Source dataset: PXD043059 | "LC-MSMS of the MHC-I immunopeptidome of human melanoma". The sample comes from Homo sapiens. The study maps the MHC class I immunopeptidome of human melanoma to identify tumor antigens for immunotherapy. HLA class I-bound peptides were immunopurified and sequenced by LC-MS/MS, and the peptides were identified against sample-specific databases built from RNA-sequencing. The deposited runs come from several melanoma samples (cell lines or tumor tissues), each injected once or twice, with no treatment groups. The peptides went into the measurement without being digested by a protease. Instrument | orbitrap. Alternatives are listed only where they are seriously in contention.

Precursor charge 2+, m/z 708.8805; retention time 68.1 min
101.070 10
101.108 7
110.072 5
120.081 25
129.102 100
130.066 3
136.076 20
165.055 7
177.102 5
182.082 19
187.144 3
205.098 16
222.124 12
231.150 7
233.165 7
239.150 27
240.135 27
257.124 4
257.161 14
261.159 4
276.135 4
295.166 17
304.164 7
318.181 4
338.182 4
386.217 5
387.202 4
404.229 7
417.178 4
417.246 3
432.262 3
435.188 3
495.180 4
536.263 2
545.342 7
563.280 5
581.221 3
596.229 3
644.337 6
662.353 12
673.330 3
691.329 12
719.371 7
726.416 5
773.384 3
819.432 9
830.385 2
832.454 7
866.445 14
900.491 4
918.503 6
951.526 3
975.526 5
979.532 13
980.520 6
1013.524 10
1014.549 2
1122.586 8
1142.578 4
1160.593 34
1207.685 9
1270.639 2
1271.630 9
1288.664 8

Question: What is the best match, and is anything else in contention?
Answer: KQFGTEKVGFLY
How sure: 99%

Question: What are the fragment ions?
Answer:
y_1	182.082
y_2	295.166
y_6	726.416
y_9	1013.524
y_10	1160.593
y_11	1288.664
b_2	257.161
b_3	404.229
b_6	691.329
b_7	819.432
b_8	918.503
b_9	975.526
b_10	1122.586
y_10-H2O	1142.578
y_11-H2O	1270.639
y_11-NH3	1271.630
b_2-H2O	239.150
b_2-NH3	240.135
b_3-H2O	386.217
b_3-NH3	387.202
b_6-H2O	673.330
b_8-H2O	900.491
a_1	101.108
internal FG-CO	177.102
internal FG	205.098
internal FL-CO	233.165
internal FL	261.159
internal QF	276.135
internal VGF	304.164
internal GFL	318.181
internal VGFL	417.246
internal KVGF	432.262
internal FGTE	435.188
imm. Q	101.070
imm. F	120.081
imm. Y	136.076

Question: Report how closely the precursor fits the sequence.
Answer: m/z calculated: 708.8797. Resulting error: +1.1 ppm.